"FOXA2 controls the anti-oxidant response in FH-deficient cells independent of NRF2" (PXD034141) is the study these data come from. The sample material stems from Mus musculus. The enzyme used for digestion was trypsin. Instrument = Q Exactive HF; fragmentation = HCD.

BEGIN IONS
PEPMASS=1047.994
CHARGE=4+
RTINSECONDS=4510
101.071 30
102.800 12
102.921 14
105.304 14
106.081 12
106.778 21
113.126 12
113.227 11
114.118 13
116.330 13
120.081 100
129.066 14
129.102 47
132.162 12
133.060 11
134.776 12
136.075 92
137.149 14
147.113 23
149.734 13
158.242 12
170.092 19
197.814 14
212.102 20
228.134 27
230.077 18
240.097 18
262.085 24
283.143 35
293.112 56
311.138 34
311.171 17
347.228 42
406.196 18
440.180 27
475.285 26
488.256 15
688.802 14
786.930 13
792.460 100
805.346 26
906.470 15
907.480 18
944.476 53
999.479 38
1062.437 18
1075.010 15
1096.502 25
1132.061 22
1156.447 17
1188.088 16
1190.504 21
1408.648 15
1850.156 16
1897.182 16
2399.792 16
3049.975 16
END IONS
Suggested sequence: ADN(+0.98)NFNKEQQNAFYEILNM(+15.99)PNLNEEQRN(+0.98)GFIQSLK - doubtful, 30%; or ADNN(+0.98)FNKEQQNAFYEILNM(+15.99)PNLNEEQRN(+0.98)GFIQSLK - doubtful, 25%; or ADNNFN(+0.98)KEQQNAFYEILNM(+15.99)PNLNEEQRN(+0.98)GFIQSLK - doubtful, 25%; or anything else - doubtful, 20%
Measured neutral mass: 4187.947 Da
What each peak is for the leading candidate: 147.11 y1, 347.23 y3, 475.29 y4, 792.46 y7, 907.48 y8, 944.48 y16^2, 1075.01 y18^2, 1188.09 y20^2, 805.35 b7, 1062.44 b9, 1190.50 b10, 129.10 y1-H2O, 406.20 internal-YEI, 440.18 internal-FYE, 101.07 imm(Q), 120.08 imm(F), 136.08 imm(Y)